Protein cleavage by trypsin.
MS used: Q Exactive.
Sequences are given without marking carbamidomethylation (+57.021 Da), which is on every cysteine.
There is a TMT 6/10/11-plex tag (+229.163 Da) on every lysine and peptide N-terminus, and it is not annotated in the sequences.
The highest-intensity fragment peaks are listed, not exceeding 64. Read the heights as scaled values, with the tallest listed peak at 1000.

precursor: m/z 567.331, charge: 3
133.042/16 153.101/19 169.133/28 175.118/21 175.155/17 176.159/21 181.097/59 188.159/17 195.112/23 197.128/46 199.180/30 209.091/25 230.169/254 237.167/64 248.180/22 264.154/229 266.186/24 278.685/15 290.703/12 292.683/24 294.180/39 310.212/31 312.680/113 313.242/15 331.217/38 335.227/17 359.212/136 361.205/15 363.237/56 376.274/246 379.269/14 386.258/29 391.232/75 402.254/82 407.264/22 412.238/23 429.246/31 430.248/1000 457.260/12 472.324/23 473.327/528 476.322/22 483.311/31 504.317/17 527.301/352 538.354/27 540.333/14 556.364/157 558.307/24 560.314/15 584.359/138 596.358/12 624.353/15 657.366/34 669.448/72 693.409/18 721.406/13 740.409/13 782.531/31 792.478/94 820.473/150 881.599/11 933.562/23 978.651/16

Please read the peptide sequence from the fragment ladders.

Precursor m/z 567.331 at 3+ works out to 1698.971 Da neutral mass.

b series (read from the N-terminus; start 1.007, a proton):
b1 359.212: +358.205 = E with the terminal +229.16
b2 430.248: +71.036 = A
b3 527.301: +97.053 = P
b4 624.353: +97.052 = P
b5 721.406: +97.053 = P
b6 820.473: +99.067 = V
b7 933.562: +113.089 = L/I
The whole peptide (MH+ - H2O) lies 748.41 above the last b ion, matching an open gap

These steps get as far as EAPPPVL<gap 748.41>, leaving the gaps open. I and L are not distinguished.

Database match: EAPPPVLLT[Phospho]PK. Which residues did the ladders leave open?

LT[Phospho]PK[TMT6plex] accounts for the 748.41 gap (calc. 748.409).
Peptide mass: 1698.973 Da (calculated).

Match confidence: near certain, 99%
Peak identities: 430.248 = b2; 473.327 = y2; 527.301 = b3; 230.169 = whole tag; 376.274 = y1; 556.364 = y3-H3PO4; 820.473 = b6; 359.212 = b1; 792.478 = a6; 402.254 = a2; 391.232 = int(PPPV); 669.448 = y4-H3PO4; 237.167 = y2++; 197.128 = int(PV); 294.180 = int(PPV); 331.217 = a1; 782.531 = y5-H3PO4; 310.212 = int(PVL); 169.133 = int(PV-CO); 538.354 = y8-H3PO4++; 412.238 = b2-H2O; 195.112 = int(PP); 933.562 = b7; 407.264 = int(PPVL); 693.409 = a5; 335.227 = y4-H3PO4++; 504.317 = int(PPPVL); 978.651 = y7-H3PO4; 278.685 = y3-H3PO4++; 624.353 = b4; 721.406 = b5; 596.358 = a4; 881.599 = y6-H3PO4